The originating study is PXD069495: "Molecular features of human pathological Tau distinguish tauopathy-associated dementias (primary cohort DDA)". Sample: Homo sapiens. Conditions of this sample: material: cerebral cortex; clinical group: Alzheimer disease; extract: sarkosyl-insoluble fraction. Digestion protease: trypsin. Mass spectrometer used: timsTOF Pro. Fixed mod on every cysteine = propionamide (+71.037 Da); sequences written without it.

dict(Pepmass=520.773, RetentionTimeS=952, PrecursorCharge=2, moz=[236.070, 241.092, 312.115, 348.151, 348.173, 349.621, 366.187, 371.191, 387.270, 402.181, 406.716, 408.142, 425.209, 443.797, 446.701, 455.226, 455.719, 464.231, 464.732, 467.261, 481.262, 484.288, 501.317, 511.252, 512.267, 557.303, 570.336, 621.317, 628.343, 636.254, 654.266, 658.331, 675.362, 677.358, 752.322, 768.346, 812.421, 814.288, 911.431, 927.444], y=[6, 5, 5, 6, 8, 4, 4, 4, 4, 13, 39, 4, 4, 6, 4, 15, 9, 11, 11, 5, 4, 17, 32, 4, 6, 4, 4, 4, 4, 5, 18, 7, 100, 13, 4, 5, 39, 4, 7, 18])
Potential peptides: {"LDHCNIVR": "99%"}
Modified residues: only the fixed ones
Formula: C43H73N15O13S
Monoisotopic mass: 1039.5233 Da
Explained intensity: 75%
Bonds covered: 5 of 7
Observed mass: 1039.531 Da
Order not shown by the fragments: I6-R8
Peak assignments: y5 (675.362), y6++ (406.716), y6 (812.421), y4 (501.317), b5 (654.266), y7 (927.444), y4-NH3 (484.288), y7-H2O++ (455.226), internal-CNI (402.181), y7++ iso1 (464.732), y7++ (464.231), y7-NH3++ (455.719), b3-H2O (348.173), y5-NH3 (658.331), internal-HC (312.115), b5-H2O (636.254), y3 (387.270)